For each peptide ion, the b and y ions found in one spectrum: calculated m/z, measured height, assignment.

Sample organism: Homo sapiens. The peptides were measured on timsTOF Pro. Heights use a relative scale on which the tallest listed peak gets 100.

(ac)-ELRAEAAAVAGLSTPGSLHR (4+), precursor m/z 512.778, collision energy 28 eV
285.145	30	b_2
425.262	64	y_3
512.294	100	y_4
569.315	34	y_5
641.325	55	b_5
1095.591	6	y_11

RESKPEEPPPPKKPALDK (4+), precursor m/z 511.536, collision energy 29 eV
262.140	32	y_2
373.183	71	b_3
375.224	30	y_3
428.712	63	b_7²⁺
446.261	32	y_4
477.238	100	b_8²⁺
497.308	60	y_9²⁺
501.278	70	b_4
525.764	61	b_9²⁺
543.314	50	y_5
574.291	47	b_10²⁺
594.361	45	y_11²⁺
598.331	64	b_5
671.409	48	y_6
727.373	39	b_6
771.930	44	y_14²⁺
799.504	31	y_7
856.416	52	b_7
896.556	16	y_8
953.469	8	b_8

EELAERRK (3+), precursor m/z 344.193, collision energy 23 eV
303.214	98	y_2
330.201	89	y_5²⁺
459.315	82	y_3
572.256	68	b_5
588.358	100	y_4
659.395	100	y_5
772.479	96	y_6

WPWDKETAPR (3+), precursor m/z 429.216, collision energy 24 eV
272.172	100	y_2
284.139	77	b_2
444.257	67	y_4
550.280	97	y_9²⁺
573.299	72	y_5
701.394	36	y_6
816.421	67	y_7
1002.500	32	y_8